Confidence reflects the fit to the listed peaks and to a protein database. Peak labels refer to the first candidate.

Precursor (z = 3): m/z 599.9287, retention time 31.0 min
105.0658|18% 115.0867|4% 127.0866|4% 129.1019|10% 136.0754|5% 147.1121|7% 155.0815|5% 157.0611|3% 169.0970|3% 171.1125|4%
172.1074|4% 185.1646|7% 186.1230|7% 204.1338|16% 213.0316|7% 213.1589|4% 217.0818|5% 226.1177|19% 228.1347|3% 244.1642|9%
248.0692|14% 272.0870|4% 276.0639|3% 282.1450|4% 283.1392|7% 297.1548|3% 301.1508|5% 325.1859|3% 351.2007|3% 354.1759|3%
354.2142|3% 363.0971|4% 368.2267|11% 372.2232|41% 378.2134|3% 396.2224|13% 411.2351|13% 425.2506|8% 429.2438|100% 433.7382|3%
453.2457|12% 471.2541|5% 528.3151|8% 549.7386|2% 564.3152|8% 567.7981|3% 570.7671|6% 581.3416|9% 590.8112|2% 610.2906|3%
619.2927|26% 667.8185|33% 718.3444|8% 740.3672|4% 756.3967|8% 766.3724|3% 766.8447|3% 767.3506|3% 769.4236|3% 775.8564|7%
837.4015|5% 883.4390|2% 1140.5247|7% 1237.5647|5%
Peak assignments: y1 147.1121; y2 244.1642; y7 883.4390; y9 1140.5247; y9++ 570.7671; y10++ 619.2927; y11++ 667.8185; y12++ 718.3444; y13++ 775.8564; b2 248.0692; b3 363.0971; y1-H2O 129.1019; y10-H2O++ 610.2906; y13-H2O++ 766.8447; y13-NH3++ 767.3506
Best candidate: SC[Carbamidomethyl]DTPPPC[Carbamidomethyl]PRC[Carbamidomethyl]PEPK [99%]
Mods: carbamidomethylation on C2, carbamidomethylation on C8 and carbamidomethylation on C11; Chemical formula: C73H116N22O25S3; Intensity explained: 25%; Taxon: Homo sapiens; Measured neutral mass: 1796.764 Da; Order taken from the database: S1-C2, P7-C8, P9-E13

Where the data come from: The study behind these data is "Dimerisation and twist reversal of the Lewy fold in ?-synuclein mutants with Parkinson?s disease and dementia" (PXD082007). The sample derives from Homo sapiens. Sarkosyl-insoluble pellets dissolved in hexafluoroisopropanol, dried, reduced/alkylated in urea, digested with Lys-C then trypsin, desalted on C18/Poros R3 stage tips; label-free LC-MS/MS on Q Exactive Plus Orbitrap. The peptides come from proteins digested with trypsin. The peptide ions were fragmented by HCD.